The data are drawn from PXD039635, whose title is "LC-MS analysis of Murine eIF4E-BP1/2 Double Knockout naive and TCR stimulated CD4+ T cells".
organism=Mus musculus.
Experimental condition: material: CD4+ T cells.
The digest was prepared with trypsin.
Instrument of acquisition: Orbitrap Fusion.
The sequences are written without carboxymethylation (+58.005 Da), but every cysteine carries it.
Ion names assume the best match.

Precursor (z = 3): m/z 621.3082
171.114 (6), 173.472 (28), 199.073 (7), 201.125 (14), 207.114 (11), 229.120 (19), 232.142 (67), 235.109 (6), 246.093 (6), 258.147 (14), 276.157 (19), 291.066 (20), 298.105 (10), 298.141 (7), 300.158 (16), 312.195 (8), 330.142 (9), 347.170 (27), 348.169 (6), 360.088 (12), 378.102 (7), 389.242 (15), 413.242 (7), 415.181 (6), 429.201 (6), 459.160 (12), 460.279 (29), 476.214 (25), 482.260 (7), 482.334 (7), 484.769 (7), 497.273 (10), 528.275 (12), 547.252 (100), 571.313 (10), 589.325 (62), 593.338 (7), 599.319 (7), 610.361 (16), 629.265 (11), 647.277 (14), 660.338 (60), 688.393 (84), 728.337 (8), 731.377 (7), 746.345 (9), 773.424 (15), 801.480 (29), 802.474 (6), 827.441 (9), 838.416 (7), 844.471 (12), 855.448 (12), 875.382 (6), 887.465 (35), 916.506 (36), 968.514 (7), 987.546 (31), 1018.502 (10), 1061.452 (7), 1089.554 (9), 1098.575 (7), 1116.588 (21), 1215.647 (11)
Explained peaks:
276.157,y(2)
389.242,y(3)
460.279,y(4)
589.325,y(5)
688.393,y(6)
801.480,y(7)
916.506,y(8)
987.546,y(9)
1116.588,y(10)
1215.647,y(11)
171.114,b(2)
647.277,b(6)
746.345,b(7)
875.382,b(8)
1061.452,b(10)
258.147,y(2)-18
571.313,y(5)-18
1098.575,y(10)-18
629.265,b(6)-18
728.337,b(7)-18
300.158,internal-VEA
360.088,internal-CES-18
378.102,internal-CES
413.242,internal-LVEA
429.201,internal-EADL
Candidate peptides:
1. GLCESVVEADLVEALEK	0.99
Modified residues: only the fixed ones | Theoretical neutral mass: 1860.9027 Da | Precursor mass error: +0.1 ppm | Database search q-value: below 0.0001 | Organism: Mus musculus